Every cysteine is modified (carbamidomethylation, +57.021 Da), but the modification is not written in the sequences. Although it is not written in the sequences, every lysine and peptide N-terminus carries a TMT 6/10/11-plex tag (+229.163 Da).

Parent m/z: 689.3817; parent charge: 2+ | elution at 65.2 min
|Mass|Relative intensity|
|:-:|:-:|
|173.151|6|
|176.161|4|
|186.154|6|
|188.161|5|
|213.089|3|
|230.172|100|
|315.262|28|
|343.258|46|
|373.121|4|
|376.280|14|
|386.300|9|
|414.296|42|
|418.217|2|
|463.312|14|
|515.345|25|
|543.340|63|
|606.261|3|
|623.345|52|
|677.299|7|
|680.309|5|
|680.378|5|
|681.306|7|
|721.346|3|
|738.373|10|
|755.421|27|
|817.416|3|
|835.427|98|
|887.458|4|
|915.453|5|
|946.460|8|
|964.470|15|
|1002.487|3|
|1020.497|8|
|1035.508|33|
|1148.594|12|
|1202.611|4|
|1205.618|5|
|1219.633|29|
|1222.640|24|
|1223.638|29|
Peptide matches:
- LAEPDCSK (0.99)
Matched intensity: 80%; Cleavages seen: 7 of 7; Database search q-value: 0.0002; Taxon: Desulfitobacterium hafniense; Precursor neutral mass: 1376.749 Da; Order taken from the database: none
Peak labels:
m/z 230.172: cleaved tag
m/z 835.427: y5
m/z 543.340: b3
m/z 623.345: y3
m/z 343.258: b1
m/z 414.296: b2
m/z 1035.508: y7
m/z 315.262: a1
m/z 755.421: b5
m/z 515.345: a3
m/z 964.470: y6
m/z 376.280: y1
m/z 463.312: y2
m/z 738.373: y4
m/z 386.300: a2
m/z 946.460: y6-H2O
m/z 915.453: b6
m/z 680.378: prec-H2O(2+)
m/z 373.121: int(PDC)
m/z 887.458: a6
m/z 1002.487: b7
m/z 213.089: int(PD)
m/z 817.416: y5-H2O
m/z 721.346: y4-NH3
m/z 418.217: y5(2+)

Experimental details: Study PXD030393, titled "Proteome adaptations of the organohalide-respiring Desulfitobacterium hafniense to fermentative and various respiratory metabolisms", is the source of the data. Organism: Desulfitobacterium hafniense DCB-2. The sample: strain: DCB-2; material: cells; extract: OFF-Gel peptide fraction; fraction: 01. Proteins were digested with trypsin. Acquisition: HCD on Orbitrap Fusion Lumos.